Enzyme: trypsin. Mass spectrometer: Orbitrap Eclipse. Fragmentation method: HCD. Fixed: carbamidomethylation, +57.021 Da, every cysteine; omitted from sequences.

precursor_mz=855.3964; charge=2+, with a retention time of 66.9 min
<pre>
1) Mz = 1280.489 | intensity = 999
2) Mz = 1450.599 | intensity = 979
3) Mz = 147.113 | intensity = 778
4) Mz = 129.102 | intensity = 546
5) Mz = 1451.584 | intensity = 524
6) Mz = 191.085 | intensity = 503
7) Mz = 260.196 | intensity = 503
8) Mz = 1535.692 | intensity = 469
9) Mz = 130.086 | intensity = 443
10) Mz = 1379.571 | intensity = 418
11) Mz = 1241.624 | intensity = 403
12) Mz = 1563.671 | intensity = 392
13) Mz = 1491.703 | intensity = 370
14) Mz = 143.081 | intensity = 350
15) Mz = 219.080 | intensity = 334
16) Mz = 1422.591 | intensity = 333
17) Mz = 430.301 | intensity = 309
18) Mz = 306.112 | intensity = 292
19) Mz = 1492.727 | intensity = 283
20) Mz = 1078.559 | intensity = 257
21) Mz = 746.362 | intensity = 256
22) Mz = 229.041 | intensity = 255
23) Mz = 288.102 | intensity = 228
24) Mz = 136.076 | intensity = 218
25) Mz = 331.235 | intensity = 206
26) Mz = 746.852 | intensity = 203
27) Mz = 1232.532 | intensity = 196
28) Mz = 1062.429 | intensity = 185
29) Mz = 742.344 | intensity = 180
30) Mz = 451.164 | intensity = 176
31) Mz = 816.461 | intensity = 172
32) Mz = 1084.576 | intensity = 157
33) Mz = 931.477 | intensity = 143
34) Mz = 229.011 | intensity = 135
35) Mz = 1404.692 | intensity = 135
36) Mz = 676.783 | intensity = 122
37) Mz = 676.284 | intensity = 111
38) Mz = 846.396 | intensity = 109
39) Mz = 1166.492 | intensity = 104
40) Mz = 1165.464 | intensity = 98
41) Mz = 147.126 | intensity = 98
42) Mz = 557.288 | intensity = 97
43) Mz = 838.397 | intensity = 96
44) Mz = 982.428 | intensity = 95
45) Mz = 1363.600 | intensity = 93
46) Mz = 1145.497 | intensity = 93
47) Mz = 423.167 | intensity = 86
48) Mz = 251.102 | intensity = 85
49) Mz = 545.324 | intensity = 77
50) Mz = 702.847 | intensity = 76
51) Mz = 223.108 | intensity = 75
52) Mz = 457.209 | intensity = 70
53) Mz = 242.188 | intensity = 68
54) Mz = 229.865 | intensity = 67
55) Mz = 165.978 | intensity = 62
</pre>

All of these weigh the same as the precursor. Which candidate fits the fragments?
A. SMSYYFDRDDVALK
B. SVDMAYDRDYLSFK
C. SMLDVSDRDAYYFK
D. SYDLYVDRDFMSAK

A: SMSYYFDRDDVALK. Per candidate, the matched b and y ions number 20 for A, 2 for B, 5 for C and 3 for D.

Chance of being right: 0.99
Fragment ions: 1280.489 (b10) | 1450.599 (b12) | 147.113 (y1) | 129.102 (y1-H2O) | 191.085 (a2) | 260.196 (y2) | 1535.692 (a13) | 130.086 (y1-NH3) | 1379.571 (b11) | 1241.624 (y10) | 1563.671 (b13) | 1491.703 (y12) | 219.080 (b2) | 430.301 (y4) | 306.112 (b3) | 1078.559 (y9) | 746.362 (y12++) | 288.102 (b3-H2O) | 136.076 (immonium Y) | 331.235 (y3) | 451.164 (b4-H2O) | 816.461 (y7) | 931.477 (y8) | 1404.692 (y11) | 846.396 (parent-H2O++) | 1165.464 (b9) | 251.102 (internal-SY) | 545.324 (y5) | 702.847 (y11++) | 223.108 (internal-SY-CO) | 242.188 (y2-H2O)